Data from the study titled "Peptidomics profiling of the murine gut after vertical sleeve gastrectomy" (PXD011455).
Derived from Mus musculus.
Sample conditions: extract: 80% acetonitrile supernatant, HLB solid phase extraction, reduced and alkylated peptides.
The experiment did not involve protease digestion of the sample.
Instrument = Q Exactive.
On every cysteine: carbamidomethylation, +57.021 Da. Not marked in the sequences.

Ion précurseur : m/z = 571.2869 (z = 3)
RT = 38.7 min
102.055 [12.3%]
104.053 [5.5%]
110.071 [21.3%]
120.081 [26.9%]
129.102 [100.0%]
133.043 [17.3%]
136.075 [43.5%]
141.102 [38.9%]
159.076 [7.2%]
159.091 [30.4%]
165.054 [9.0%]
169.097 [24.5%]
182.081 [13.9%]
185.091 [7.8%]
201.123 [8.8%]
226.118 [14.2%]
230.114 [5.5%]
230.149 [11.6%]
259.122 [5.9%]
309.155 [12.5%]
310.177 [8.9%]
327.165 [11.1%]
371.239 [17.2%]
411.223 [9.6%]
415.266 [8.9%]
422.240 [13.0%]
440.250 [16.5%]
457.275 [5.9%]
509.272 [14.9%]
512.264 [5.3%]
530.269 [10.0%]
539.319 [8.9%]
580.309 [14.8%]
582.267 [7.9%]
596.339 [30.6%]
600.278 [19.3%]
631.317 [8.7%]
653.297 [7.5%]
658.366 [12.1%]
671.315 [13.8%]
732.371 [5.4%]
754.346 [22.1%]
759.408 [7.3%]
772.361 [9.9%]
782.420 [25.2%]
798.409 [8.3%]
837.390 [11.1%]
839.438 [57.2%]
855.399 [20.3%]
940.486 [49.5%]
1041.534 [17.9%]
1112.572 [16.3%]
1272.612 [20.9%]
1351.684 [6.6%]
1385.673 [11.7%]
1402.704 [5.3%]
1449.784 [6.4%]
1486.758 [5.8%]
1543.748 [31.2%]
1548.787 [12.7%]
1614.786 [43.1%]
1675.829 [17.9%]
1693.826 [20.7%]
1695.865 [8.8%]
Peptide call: PAGTLCATTGWGKTKY (99%)
Chemical formula: C76H118N20O23S | Calculated monoisotopic mass: 1710.8399 Da | Explained intensity: 64% | Cleavages seen: 15 of 15 | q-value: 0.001 | Protein: Chymotrypsinogen B (Ctrb1, Q9CR35) | Residues: 149-164 | Precursor neutral mass: 1710.839 Da
Peak identities:
133.043  imm(C(cam))
136.075  imm(Y)
141.102  a2
159.076  internal GT
159.091  imm(W)
169.097  b2
182.081  y1
226.118  b3
230.114  internal AGT
230.149  internal KT
309.155  b4-H2O
310.177  y2
327.165  b4
411.223  y3
415.266  internal GKTK
422.240  b5-H2O
440.250  b5
512.264  y9-H2O++
539.319  y4
582.267  b6-H2O
596.339  y5
600.278  b6
653.297  b7-H2O
671.315  b7
754.346  b8-H2O
772.361  b8
782.420  y6
839.438  y7
855.399  b9-H2O
940.486  y8
1041.534  y9
1112.572  y10
1272.612  y11
1385.673  y12
1543.748  y14
1614.786  y15